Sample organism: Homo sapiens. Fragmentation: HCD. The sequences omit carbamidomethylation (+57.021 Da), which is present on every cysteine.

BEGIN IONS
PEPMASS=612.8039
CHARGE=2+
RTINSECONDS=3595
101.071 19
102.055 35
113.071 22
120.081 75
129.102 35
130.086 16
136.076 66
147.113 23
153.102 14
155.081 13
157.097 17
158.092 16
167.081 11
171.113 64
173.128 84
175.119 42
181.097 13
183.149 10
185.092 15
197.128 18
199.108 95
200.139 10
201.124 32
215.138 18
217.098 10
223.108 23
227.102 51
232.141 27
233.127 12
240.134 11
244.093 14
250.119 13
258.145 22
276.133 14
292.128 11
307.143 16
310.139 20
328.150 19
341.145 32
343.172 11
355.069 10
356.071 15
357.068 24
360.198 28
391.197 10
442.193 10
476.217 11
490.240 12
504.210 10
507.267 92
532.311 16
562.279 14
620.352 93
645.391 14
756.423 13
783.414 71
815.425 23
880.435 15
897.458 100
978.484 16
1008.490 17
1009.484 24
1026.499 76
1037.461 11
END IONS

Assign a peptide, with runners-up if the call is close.
1. TPENYLFQGR [0.99]

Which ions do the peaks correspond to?
175.119 y1, 232.141 y2, 360.198 y3, 507.267 y4, 620.352 y5, 783.414 y6, 897.458 y7, 1026.499 y8, 562.279 y9++, 199.108 b2, 328.150 b3, 442.193 b4, 158.092 y1-NH3, 343.172 y3-NH3, 490.240 y4-NH3, 880.435 y7-NH3, 1008.490 y8-H2O, 181.097 b2-H2O, 310.139 b3-H2O, 171.113 a2, 227.102 PE internal, 244.093 EN internal, 276.133 FQ internal, 341.145 PEN internal, 391.197 NYL internal, 504.210 PENY internal, 101.071 immonium Q, 102.055 immonium E, 120.081 immonium F, 136.076 immonium Y

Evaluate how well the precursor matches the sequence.
The deviation from the calculated m/z of 612.8040 is -0.2 ppm.

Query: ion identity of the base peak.
The peak at m/z 897.458 belongs to y7, i.e. the last 7 residues (NYLFQGR), charge 1+.

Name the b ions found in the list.
b2, b3 and b4.